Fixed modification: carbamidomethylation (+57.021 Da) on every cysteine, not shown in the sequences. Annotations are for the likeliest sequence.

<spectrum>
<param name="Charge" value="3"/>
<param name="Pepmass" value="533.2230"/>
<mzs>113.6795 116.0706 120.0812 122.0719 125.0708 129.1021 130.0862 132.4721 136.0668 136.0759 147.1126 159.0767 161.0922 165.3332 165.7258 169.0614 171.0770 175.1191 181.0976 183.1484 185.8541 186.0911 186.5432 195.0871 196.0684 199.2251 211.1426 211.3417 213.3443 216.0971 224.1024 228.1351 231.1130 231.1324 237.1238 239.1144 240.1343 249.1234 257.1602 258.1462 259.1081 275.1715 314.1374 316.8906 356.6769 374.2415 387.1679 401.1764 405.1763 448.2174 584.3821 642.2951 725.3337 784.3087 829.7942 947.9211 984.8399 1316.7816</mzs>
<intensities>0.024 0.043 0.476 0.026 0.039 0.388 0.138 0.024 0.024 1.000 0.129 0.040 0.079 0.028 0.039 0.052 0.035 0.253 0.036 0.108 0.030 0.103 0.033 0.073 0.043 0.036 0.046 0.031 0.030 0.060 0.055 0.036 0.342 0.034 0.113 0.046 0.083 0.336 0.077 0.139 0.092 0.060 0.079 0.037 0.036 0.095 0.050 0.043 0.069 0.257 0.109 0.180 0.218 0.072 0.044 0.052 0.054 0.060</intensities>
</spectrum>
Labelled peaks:
175.1191 y1 +R
181.0976 y3^2+ +AD
448.2174 y4 +S
642.2951 y6 +GH
216.0971 y4-17^2+
725.3337 y7-64
259.1081 b2-18
249.1234 a2
120.0812 immonium F
Matches:
* EFSTNETM[Oxidation]GHSADR (about even, 60%)

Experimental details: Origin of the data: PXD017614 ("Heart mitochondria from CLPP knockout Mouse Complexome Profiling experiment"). The specimen is from Mus musculus. Experimental condition: material: heart mitochondria; extract: digitonin, BN-PAGE gel slices. The enzyme used for digestion was trypsin. Measurements were performed with Q Exactive as the instrument. The peak lists were processed by MaxQuant, which moves fragments of known charge to their 1+ m/z.